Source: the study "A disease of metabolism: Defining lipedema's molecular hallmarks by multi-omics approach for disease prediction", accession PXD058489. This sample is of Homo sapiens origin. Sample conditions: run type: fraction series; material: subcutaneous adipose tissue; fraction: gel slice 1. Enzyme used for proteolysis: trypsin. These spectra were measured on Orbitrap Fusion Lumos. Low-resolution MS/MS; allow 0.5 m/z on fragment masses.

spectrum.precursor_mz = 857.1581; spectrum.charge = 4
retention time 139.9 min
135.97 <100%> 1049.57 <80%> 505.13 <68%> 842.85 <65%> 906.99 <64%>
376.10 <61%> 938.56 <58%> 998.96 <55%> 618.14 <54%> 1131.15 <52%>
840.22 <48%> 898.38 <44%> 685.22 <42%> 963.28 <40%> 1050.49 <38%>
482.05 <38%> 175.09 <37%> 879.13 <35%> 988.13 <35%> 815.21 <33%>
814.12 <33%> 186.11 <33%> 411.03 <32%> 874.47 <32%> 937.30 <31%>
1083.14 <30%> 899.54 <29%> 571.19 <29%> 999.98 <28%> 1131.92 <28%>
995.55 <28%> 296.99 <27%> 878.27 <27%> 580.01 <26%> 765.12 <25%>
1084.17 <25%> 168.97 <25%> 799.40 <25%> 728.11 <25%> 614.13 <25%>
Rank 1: EGQNANMENLYTALQSIDRGEIVNM(ox)LEGSGR, probable, 90%
Modified residues: oxidation on M25; Elemental formula: C140H229N43O53S2; Mass error: +1.3 ppm; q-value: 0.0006; Source protein: Ankyrin-1 (ANK1, P16157); Taxon: Homo sapiens; Observed mass: 3424.603 Da; Order not shown by the fragments: E1-N6, M7-A13, L14-V23, G28-G30
Ions assigned:
135.97 → imm. Y
168.97 → b2-H2O
175.09 → y1
296.99 → b3-H2O
376.10 → y4
411.03 → b4-H2O
505.13 → y5
614.13 → b6
618.14 → y6
728.11 → b7-NH3
765.12 → y7
879.13 → y8
988.13 → b9 or b18-H2O^2
995.55 → y18^2